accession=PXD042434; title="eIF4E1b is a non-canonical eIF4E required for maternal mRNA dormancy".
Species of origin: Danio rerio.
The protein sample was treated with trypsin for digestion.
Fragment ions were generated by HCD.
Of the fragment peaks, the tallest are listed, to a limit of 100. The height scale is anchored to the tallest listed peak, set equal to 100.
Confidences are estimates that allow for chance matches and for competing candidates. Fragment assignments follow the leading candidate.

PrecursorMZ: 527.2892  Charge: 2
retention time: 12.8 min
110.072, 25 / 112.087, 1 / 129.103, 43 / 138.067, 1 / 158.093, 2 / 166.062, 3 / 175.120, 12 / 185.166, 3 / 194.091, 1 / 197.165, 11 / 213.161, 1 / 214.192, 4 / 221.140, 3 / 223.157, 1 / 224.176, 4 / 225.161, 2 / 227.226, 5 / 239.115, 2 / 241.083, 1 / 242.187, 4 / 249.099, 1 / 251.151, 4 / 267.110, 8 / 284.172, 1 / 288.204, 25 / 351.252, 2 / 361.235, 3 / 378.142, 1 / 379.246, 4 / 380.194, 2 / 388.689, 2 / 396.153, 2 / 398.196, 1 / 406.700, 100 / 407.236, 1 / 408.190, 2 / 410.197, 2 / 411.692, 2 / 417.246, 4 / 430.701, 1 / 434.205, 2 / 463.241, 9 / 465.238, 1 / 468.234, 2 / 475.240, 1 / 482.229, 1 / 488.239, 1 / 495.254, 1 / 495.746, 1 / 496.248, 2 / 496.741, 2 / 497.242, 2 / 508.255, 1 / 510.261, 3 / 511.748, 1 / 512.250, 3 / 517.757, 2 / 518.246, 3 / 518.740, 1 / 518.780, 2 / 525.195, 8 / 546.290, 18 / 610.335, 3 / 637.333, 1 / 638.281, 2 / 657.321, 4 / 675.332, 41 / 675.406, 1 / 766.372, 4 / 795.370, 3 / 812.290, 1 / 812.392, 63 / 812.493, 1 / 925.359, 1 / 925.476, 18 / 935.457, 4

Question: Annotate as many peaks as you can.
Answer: 175.120 y1, 288.204 y2, 417.246 y3, 546.290 y4, 675.332 y5, 812.392 y6, 406.700 y6++, 925.476 y7, 463.241 y7++, 242.187 b2, 379.246 b3, 637.333 b5, 766.372 b6, 158.093 y1-NH3, 657.321 y5-H2O, 795.370 y6-NH3, 224.176 b2-H2O, 225.161 b2-NH3, 361.235 b3-H2O, 214.192 a2, 351.252 a3, 518.780 p-NH3++, 223.157 int(IH-CO), 239.115 int(HE-CO), 249.099 int(HE-H2O), 251.151 int(IH), 267.110 int(HE), 378.142 int(HEE-H2O), 380.194 int(IHE), 396.153 int(HEE), 525.195 int(HEEE), 110.072 imm(H), 112.087 imm(R-NH3)

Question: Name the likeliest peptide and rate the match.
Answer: KIHEEEIR (prob. 0.99)

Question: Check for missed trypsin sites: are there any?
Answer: 1 left uncut: after K1.

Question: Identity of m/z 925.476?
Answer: The peak at m/z 925.476 is assigned to y7, which represents the last 7 residues (IHEEEIR), charge 1+.